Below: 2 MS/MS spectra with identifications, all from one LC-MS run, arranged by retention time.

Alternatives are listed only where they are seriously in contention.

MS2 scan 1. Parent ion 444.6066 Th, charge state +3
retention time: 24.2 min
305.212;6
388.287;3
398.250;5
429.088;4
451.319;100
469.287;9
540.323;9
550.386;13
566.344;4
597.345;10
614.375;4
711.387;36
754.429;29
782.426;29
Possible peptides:
#1 RLQAAGNAVK(tmtpro) (confident, 99%)
Precursor mass error: -2.0 ppm | Order taken from the database: R1-Q3
Fragment ions:
451.319: y(1)
550.386: y(2)
398.250: b(3)
469.287: b(4)
540.323: b(5)
597.345: b(6)
711.387: b(7)
782.426: b(8)
754.429: a(8)
305.212: tag ion

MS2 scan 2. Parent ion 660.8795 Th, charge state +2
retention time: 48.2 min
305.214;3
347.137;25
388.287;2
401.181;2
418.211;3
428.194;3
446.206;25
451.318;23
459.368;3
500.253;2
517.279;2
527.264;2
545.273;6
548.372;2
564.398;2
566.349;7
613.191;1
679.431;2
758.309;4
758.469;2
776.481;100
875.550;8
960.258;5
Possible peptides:
#1 SMQVVPLDK(tmtpro) (confident, 99%)
Precursor mass error: +0.1 ppm | Order taken from the database: S1-Q3
Fragment ions:
451.318: y(1)
566.349: y(2)
679.431: y(3)
776.481: y(4)
875.550: y(5)
347.137: b(3)
446.206: b(4)
545.273: b(5)
758.469: y(4)-H2O
428.194: b(4)-H2O
527.264: b(5)-H2O
418.211: a(4)
517.279: a(5)
305.214: tag ion

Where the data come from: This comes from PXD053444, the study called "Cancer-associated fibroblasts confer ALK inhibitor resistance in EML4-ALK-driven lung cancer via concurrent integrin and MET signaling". Taxon: Homo sapiens. Experimental condition: run type: fraction series; extract: whole proteome (no phospho-enrichment); tmt channels: vehicle (DMSO) or ALK inhibitor (AL1), monoculture or coculture with fibroblasts, 4 replicates each; fraction: 10. Enzymatic digestion was performed using trypsin. The instrument used was Q Exactive.